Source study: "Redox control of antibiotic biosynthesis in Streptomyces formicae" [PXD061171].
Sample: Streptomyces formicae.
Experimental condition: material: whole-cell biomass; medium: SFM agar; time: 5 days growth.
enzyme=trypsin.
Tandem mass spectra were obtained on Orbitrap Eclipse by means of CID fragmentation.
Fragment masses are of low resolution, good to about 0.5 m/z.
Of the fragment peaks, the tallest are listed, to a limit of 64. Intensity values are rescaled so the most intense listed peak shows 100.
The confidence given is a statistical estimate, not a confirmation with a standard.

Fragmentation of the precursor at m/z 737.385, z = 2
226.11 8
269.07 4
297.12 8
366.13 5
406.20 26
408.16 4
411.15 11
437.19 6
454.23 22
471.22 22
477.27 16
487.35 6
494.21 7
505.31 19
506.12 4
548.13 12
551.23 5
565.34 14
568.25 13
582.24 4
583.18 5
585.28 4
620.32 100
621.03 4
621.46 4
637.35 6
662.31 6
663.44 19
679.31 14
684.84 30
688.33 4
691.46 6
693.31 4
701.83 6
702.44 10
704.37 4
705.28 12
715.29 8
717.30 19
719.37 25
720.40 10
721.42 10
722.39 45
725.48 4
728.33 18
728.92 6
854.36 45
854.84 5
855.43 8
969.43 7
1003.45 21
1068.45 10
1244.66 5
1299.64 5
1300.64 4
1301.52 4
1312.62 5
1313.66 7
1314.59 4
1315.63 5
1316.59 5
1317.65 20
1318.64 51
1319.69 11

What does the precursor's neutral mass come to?
1472.755 Da, where the mass equals 2 times (m/z − 1.00728).

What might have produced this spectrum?
[+304.2071]-TVDDPGNPQAR
Estimated probability: 99%

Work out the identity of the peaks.
406.20 b1; 454.23 y4-17; 471.22 y4; 477.27 a2; 487.35 b2-18; 505.31 b2; 506.12 b2 iso1; 568.25 y5-17; 585.28 y5; 620.32 b3; 717.30 b4-18; 722.39 y7-17; 728.33 prec-18^2; 854.36 y8; 969.43 y9; 1003.45 b7; 1068.45 y10; 1299.64 b10; 1300.64 b10 iso1